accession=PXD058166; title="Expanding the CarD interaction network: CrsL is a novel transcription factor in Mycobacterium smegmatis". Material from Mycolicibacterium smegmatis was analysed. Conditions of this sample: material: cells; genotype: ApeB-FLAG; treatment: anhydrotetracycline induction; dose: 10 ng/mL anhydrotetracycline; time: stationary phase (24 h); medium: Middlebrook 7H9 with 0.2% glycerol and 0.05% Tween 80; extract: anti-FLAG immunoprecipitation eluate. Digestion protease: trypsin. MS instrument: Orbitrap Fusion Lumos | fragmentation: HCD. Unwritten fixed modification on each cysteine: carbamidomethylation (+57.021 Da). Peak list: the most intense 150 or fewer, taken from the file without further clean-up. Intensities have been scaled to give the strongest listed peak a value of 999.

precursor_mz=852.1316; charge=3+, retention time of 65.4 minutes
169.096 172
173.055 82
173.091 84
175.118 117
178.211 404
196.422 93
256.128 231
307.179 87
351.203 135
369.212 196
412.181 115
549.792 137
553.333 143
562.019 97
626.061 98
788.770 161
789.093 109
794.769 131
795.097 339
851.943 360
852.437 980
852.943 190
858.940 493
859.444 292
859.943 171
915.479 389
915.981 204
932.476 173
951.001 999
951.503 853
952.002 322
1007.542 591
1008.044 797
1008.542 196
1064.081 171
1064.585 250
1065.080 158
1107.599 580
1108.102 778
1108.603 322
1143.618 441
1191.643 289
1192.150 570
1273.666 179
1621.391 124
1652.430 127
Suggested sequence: TAPASLIALYEQVVGPYPAPANRR (prob. 0.90)
PTMs: none
Theoretical neutral mass: 2553.3704 Da
Precursor error: +1.0 ppm
Matched intensity: 72%
Cleavages seen: 10 of 23
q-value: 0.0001
Order not fixed by the main ion series: T1-A2, P3-A4, Y10-V14, G15-A19, P20-R23
Identified fragments: int. AP = 169.096, b2 = 173.091, y1 = 175.118, int. PAS = 256.128, y5++ = 307.179, int. PASL = 369.212, y10++ = 549.792, int. PASLIA = 553.333, y22+++ = 794.769, y22+++ isotope = 795.097, y15++ = 858.940, y15++ isotope = 859.444, y15++ 2nd isotope = 859.943, y16++ = 915.479, y16++ isotope = 915.981, y17++ = 951.001, y17++ isotope = 951.503, y17++ 2nd isotope = 952.002, y18++ = 1007.542, y18++ isotope = 1008.044, y18++ 2nd isotope = 1008.542, y19++ = 1064.081, y19++ isotope = 1064.585, y19++ 2nd isotope = 1065.080, y20++ = 1107.599, y20++ isotope = 1108.102, y20++ 2nd isotope = 1108.603, y22++ = 1191.643, y22++ isotope = 1192.150